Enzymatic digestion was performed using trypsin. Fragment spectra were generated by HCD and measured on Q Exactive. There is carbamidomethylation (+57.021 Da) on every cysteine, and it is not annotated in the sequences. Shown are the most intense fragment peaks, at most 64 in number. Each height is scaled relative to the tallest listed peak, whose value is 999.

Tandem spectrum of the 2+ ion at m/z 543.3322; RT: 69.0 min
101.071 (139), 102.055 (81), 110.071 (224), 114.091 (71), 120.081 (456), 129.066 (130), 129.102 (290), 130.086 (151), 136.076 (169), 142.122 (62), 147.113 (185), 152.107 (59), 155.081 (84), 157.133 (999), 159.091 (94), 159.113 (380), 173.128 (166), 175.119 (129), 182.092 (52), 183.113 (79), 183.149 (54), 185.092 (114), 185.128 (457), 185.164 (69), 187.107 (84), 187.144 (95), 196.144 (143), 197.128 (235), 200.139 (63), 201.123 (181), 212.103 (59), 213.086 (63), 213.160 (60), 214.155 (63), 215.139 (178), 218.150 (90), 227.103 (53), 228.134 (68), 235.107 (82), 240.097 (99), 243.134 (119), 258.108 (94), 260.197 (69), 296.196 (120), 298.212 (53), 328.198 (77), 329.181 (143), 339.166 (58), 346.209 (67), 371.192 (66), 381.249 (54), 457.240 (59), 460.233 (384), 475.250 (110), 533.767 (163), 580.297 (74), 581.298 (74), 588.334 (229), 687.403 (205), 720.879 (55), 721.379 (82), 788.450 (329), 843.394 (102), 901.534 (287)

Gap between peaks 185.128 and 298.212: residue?
The spacing comes out at 113.084. That corresponds to leucine or isoleucine (L/I), residue mass 113.084.

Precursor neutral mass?
It is 1084.650 Da, since (m/z − 1.00728) × 2 gives that value.

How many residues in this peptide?
Number of residues: 10.

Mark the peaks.
101.07 is immonium Q; 102.06 is immonium E; 129.10 is y1-H2O; 130.09 is y1-NH3; 147.11 is y1; 157.13 is a2; 185.13 is b2; 200.14 is y2-H2O; 201.12 is y2-NH3; 218.15 is y2; 298.21 is b3; 328.20 is y3-H2O; 329.18 is y3-NH3; 346.21 is y3; 371.19 is LEQ internal; 381.25 is b4-H2O; 457.24 is y4-H2O; 475.25 is y4; 588.33 is y5; 687.40 is y6; 788.45 is y7; 901.53 is y8

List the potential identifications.
AILTVLEQAK - near certain, 99%

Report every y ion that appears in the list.
y1, y2, y3, y4, y5, y6, y7 and y8.

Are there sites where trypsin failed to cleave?
No missed cleavages.

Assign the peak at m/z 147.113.
What appears at m/z 147.113 is y1, namely the last residue (K), charge 1+.